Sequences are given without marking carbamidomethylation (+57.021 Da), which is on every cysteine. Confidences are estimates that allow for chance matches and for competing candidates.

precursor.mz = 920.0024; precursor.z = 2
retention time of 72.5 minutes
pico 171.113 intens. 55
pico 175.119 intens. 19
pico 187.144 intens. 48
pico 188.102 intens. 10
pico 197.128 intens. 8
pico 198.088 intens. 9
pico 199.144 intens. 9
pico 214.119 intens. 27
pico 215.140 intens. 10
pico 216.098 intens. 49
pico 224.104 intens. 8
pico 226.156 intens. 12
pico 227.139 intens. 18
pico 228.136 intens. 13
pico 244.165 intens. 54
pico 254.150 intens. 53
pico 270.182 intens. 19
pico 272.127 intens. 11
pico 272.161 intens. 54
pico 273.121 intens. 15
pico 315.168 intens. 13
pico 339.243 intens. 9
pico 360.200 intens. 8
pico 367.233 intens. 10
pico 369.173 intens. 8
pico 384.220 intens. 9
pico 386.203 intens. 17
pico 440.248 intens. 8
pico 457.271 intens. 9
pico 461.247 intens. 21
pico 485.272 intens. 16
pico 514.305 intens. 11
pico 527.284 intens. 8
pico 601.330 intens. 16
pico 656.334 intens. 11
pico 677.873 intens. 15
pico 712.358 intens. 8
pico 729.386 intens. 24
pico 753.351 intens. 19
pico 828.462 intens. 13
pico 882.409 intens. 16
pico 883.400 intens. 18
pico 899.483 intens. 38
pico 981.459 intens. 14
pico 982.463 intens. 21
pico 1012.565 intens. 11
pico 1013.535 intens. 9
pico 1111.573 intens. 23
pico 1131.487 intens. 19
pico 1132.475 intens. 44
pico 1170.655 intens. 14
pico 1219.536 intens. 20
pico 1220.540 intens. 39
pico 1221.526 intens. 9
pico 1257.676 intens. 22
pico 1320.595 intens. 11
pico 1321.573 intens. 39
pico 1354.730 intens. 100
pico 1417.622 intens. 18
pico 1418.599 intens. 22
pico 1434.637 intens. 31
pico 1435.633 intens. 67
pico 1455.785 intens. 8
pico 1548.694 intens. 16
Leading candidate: GLVNTPSGTIAVQSGNVPK, very high
Molecular formula: C79H135N23O27 | Theoretical neutral mass: 1837.9898 Da | Mass error: +0.3 ppm | Explained intensity: 46% | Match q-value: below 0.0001 | Protein match: Cupin type-2 domain-containing protein (Rmet_5012, Q1LDA2) | Position in protein: 66-84 | Protein's organism: Cupriavidus metallidurans | Precursor neutral mass: 1837.990 Da
Fragment assignments: 171.113 (b2), 226.156 (y2-H2O), 227.139 (y2-NH3), 244.165 (y2), 254.150 (internal-GTI-H2O), 270.182 (b3), 272.161 (internal-GTI), 273.121 (internal-QSG), 315.168 (internal-VNT), 384.220 (b4), 386.203 (internal-AVQS), 440.248 (y4-NH3), 457.271 (y4), 485.272 (b5), 514.305 (y5), 527.284 (internal-PSGTIA), 601.330 (y6), 677.873 (y14^2), 712.358 (y7-NH3), 729.386 (y7), 828.462 (y8), 899.483 (y9), 1012.565 (y10), 1170.655 (y12), 1257.676 (y13), 1354.730 (y14), 1455.785 (y15)

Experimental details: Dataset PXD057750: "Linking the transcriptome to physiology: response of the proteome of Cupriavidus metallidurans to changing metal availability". The sample was sourced from Cupriavidus metallidurans CH34. Recorded for this sample: medium: Tris-buffered mineral salt medium with sodium gluconate. The digestion used trypsin. Fragmentation: HCD; instrument: Orbitrap Exploris 480.